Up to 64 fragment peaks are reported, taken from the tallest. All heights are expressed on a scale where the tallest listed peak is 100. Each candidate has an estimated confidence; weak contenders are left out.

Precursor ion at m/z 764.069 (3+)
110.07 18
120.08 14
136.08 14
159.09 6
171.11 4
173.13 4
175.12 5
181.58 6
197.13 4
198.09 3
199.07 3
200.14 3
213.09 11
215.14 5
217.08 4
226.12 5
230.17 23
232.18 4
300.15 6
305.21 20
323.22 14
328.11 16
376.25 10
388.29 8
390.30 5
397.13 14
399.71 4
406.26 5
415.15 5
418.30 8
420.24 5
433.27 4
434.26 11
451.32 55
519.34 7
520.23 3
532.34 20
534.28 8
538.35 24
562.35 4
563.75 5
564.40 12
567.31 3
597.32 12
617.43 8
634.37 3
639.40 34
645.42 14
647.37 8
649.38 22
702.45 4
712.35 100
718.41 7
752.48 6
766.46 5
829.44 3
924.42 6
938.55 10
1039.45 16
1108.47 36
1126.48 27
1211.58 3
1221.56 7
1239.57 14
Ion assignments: 451.32 y1; 538.35 y2; 639.40 y3; 752.48 y4; 938.55 y6; 434.26 b1; 597.32 b2; 712.35 b3; 924.42 b5; 1039.45 b6; 1126.48 b7; 1239.57 b8; 1108.47 b7-H2O; 1221.56 b8-H2O; 406.26 a1; 1211.58 a8; 171.11 internal IG; 197.13 internal IT-H2O; 213.09 internal DP; 215.14 internal IT; 300.15 internal IGE; 328.11 internal DPD; 415.15 internal PDDS; 136.08 immonium Y; 305.21 whole tag
Interpretation: (tmtpro)-EYDPDDSLIGEITSK(tmtpro)
Match probability: 99%
Molecular formula: C88[13C]14H162N18[15N]4O36; Calculated monoisotopic mass: 2289.1873 Da; Intensity explained: 60%; Protein: S-adenosyl-L-methionine-dependent tRNA 4-demethylwyosine synthase TYW1 (Tyw1, Q8BJM7); Position in protein: 107-121; Taxon: Mus musculus; Measured neutral mass: 2289.185 Da

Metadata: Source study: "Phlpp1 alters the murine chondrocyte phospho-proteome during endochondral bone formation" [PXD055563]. The sample derives from Mus musculus. Sample details: material: chondrocytes; extract: total protein (unenriched); fraction: 05. Digestion enzyme: trypsin. The instrument in this experiment was Orbitrap Fusion Lumos.